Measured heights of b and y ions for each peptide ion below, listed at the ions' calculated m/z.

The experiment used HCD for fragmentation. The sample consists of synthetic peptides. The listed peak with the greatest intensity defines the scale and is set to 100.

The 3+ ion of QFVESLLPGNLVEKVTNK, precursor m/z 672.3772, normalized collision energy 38
147.113; 31% "y1"
261.156; 34% "y2"
276.134; 40% "b2"
362.203; 52% "y3"
375.203; 30% "b3"
461.272; 32% "y4"
589.367; 39% "y5"
599.843; 100% "y11^2"
656.385; 19% "y12^2"
718.409; 68% "y6"
817.478; 61% "y7"
930.562; 18% "y8"
1044.605; 15% "y9"
1101.626; 23% "y10"
1198.679; 90% "y11"

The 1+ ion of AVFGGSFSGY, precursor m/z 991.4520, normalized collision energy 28
171.113; 13% "b2"
182.081; 13% "y1"
239.103; 13% "y2"
318.181; 16% "b3"
326.135; 44% "y3"
432.224; 22% "b5"
473.203; 33% "y4"
519.256; 65% "b6"
560.235; 16% "y5"
617.257; 15% "y6"
666.325; 31% "b7"
674.278; 45% "y7"
753.357; 32% "b8"
810.378; 14% "b9"
821.346; 100% "y8"
920.415; 2% "y9"

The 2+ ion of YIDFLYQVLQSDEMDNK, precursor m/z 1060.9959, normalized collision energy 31
147.113; 8% "y1"
261.156; 45% "y2"
277.155; 44% "b2"
376.183; 96% "y3"
392.182; 100% "b3"
507.223; 32% "y4"
539.250; 65% "b4"
636.266; 26% "y5"
652.334; 25% "b5"
751.293; 16% "y6"
815.397; 10% "b6"
838.325; 62% "y7"
943.456; 12% "b7"
966.383; 36% "y8"
1079.467; 82% "y9"
1178.536; 52% "y10"
1306.594; 34% "y11"
1469.658; 67% "y12"
1582.742; 15% "y13"
1844.837; 9% "y15"

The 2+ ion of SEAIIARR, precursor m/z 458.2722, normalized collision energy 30
175.119; 52% "y1"
217.082; 55% "b2"
258.174; 3% "y4^2"
288.119; 56% "b3"
314.716; 13% "y5^2"
331.220; 2% "y2"
350.235; 100% "y6^2"
401.203; 13% "b4"
402.257; 15% "y3"
414.756; 9% "y7^2"
515.341; 24% "y4"
628.425; 9% "y5"
699.462; 12% "y6"
741.425; 18% "b7"

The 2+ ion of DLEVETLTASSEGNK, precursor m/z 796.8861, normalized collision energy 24
147.113; 4% "y1"
229.118; 52% "b2"
261.156; 3% "y2"
318.177; 8% "y3"
358.161; 100% "b3"
447.220; 7% "y4"
457.229; 32% "b4"
534.252; 12% "y5"
586.272; 16% "b5"
618.309; 2% "y12^2"
621.284; 41% "y6"
682.831; 4% "y13^2"
687.320; 17% "b6"
692.321; 41% "y7"
739.373; 2% "y14^2"
793.369; 96% "y8"
800.404; 11% "b7"
901.451; 9% "b8"
906.453; 42% "y9"
972.488; 2% "b9"
1007.500; 72% "y10"
1059.520; 3% "b10"
1136.543; 92% "y11"
1235.611; 46% "y12"
1364.654; 13% "y13"

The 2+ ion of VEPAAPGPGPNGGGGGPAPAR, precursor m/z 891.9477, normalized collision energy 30
175.119; 2% "y1"
229.118; 4% "b2"
326.171; 3% "b3"
343.209; 3% "y3"
397.208; 4% "b4"
468.245; 10% "b5"
504.254; 2% "y12^2"
532.765; 2% "y13^2"
581.292; 19% "y14^2"
609.802; 10% "y15^2"
625.342; 2% "y7"
658.329; 100% "y16^2"
693.847; 19% "y17^2"
739.385; 3% "y9"
777.892; 35% "y19^2"
796.406; 3% "y10"
1007.502; 6% "y12"
1064.523; 3% "y13"
1161.576; 11% "y14"
1218.597; 7% "y15"
1315.650; 63% "y16"
1386.687; 4% "y17"